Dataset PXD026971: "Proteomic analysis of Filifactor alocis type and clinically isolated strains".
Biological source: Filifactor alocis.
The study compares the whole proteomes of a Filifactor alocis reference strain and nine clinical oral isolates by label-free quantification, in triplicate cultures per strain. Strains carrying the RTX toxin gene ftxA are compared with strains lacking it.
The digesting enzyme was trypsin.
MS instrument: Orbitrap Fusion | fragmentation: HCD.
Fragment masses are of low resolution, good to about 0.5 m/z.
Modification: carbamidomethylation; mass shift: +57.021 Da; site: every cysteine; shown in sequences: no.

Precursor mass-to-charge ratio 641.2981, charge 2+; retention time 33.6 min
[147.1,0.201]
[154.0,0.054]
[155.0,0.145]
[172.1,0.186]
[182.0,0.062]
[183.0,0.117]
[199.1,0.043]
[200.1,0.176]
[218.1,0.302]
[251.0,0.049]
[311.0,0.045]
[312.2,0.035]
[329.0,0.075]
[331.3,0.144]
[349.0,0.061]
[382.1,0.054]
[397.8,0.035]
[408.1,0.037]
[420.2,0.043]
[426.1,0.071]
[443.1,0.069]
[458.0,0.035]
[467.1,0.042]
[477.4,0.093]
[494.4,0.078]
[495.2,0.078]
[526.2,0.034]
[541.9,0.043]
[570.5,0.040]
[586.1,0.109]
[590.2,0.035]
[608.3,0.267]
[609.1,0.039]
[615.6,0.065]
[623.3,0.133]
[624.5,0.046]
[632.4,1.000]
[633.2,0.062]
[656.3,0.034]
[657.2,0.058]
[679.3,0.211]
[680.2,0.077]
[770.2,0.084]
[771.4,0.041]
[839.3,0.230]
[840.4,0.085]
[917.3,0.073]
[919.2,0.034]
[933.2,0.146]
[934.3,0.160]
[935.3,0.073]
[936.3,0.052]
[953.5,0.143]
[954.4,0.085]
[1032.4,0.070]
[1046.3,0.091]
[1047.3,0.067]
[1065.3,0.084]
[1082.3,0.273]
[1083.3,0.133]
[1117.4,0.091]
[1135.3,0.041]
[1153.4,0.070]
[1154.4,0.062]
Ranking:
- QAENCANYLAK | almost certain, 99%
Elemental formula: C53H84N16O19S
Calculated monoisotopic mass: 1280.5819 Da
Explained intensity: 70%
Backbone bonds with an ion: 9 of 10
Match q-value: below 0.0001
Source protein: Single-stranded DNA-binding protein (HMPREF0389_01237, D6GT00)
Precursor neutral mass: 1280.582 Da
Order not shown by the fragments: Y8-L9
Ion assignments:
[147.1,0.201] y1
[154.0,0.054] ?
[155.0,0.145] ?
[172.1,0.186] a2
[182.0,0.062] b2-H2O
[183.0,0.117] b2-NH3
[199.1,0.043] ?
[200.1,0.176] b2
[218.1,0.302] y2
[251.0,0.049] ?
[311.0,0.045] b3-H2O
[312.2,0.035] ?
[329.0,0.075] b3
[331.3,0.144] y3 or y6-H2O++
[349.0,0.061] ?
[382.1,0.054] ?
[397.8,0.035] ?
[408.1,0.037] ?
[420.2,0.043] y7++
[426.1,0.071] b4-NH3
[443.1,0.069] b4
[458.0,0.035] ?
[467.1,0.042] ?
[477.4,0.093] y8++
[494.4,0.078] y4
[495.2,0.078] ?
[526.2,0.034] ?
[541.9,0.043] y9++
[570.5,0.040] ?
[586.1,0.109] b5-NH3
[590.2,0.035] ?
[608.3,0.267] y5
[609.1,0.039] y5 M+1
[615.6,0.065] ?
[623.3,0.133] ?
[624.5,0.046] ?
[632.4,1.000] parent-H2O++
[633.2,0.062] ?
[656.3,0.034] b6-H2O
[657.2,0.058] b6-NH3
[679.3,0.211] y6
[680.2,0.077] y6 M+1
[770.2,0.084] b7-H2O
[771.4,0.041] ?
[839.3,0.230] y7
[840.4,0.085] y7 M+1
[917.3,0.073] ?
[919.2,0.034] ?
[933.2,0.146] ?
[934.3,0.160] b8-NH3
[935.3,0.073] b8-NH3 M+1
[936.3,0.052] ?
[953.5,0.143] y8
[954.4,0.085] y8 M+1
[1032.4,0.070] ?
[1046.3,0.091] b9-H2O
[1047.3,0.067] b9-H2O M+1
[1065.3,0.084] ?
[1082.3,0.273] ?
[1083.3,0.133] ?
[1117.4,0.091] b10-H2O
[1135.3,0.041] ?
[1153.4,0.070] y10
[1154.4,0.062] y10 M+1